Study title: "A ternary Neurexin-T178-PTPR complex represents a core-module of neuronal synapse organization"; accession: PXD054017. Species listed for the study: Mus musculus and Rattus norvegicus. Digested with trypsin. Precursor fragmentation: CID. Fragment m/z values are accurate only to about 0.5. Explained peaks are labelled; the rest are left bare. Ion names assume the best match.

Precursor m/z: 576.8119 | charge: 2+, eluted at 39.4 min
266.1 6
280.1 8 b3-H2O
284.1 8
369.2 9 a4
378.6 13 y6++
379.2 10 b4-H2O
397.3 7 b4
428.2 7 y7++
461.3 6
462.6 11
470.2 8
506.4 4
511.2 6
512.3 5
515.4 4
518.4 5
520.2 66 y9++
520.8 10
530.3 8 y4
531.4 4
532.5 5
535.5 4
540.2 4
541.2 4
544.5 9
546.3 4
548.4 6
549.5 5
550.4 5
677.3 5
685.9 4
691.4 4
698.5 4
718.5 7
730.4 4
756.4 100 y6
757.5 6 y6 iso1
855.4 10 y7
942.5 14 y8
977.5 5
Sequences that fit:
1. IPSVPEHAFR | 0.99
PTMs: none | Elemental formula: C53H81N15O14 | Precursor error: +0.4 ppm | Explained intensity: 62% | Backbone bonds with an ion: 5 of 9 | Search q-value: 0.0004 | Stretches of unproven order: P5-E6, H7-R10